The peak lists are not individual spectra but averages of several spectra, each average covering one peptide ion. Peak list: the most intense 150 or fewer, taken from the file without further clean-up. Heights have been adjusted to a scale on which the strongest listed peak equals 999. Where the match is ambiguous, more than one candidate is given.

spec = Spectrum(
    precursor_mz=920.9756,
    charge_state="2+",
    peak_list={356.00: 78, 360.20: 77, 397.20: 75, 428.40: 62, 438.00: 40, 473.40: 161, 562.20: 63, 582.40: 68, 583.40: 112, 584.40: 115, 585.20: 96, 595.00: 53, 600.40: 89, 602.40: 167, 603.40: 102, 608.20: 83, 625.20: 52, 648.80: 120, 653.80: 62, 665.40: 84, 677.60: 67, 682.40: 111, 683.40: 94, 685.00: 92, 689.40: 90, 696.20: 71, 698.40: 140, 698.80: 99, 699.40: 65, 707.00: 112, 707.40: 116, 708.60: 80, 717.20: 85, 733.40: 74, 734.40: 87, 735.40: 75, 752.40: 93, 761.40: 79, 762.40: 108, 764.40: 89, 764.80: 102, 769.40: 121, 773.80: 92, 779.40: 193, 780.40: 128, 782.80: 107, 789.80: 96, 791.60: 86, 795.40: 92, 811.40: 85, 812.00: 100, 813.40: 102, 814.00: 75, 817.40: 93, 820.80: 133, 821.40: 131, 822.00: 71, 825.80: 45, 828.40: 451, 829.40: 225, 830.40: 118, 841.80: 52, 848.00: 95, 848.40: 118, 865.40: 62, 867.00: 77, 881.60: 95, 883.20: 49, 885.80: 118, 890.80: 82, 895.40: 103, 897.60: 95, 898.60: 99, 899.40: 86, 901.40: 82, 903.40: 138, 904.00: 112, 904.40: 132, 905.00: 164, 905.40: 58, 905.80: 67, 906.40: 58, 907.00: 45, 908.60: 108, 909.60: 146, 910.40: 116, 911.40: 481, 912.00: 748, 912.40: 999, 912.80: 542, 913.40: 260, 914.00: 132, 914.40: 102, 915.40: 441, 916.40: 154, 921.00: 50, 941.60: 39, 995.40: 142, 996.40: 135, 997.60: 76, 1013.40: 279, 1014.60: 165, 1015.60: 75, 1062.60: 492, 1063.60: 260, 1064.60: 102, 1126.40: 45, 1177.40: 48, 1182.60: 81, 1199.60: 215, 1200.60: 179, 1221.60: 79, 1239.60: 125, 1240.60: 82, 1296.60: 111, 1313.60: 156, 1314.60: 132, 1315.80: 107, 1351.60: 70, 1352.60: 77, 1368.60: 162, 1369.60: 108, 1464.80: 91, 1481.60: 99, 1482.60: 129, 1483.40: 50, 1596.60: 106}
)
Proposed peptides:
1. ISLDVNHFSPEELNVK | confident
Modified residues: none
Cleavages seen: 10 of 15
Assigned peaks: 360.20: y3; 473.40: y4; 600.40: y10^2; 602.40: y5; 625.20: b6-17; 707.00: y12^2; 761.40: b7-18; 762.40: b7-17; 764.40: y13^2; 779.40: b7; 811.40: y7-17; 828.40: y7; 829.40: y7 isotope; 912.40: prec-18^2; 915.40: y8; 916.40: y8 isotope; 995.40: b9-18; 1013.40: b9; 1014.60: b9 isotope; 1062.60: y9; 1063.60: y9 isotope; 1182.60: y10-17; 1199.60: y10; 1200.60: y10 isotope; 1221.60: b11-18; 1239.60: b11; 1240.60: b11 isotope; 1296.60: y11-17; 1313.60: y11; 1314.60: y11 isotope; 1351.60: b12-17; 1368.60: b12; 1369.60: b12 isotope

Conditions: The sample was taken from Danio rerio. Fragmentation technique: CID. Fragment tolerance: 0.5 m/z.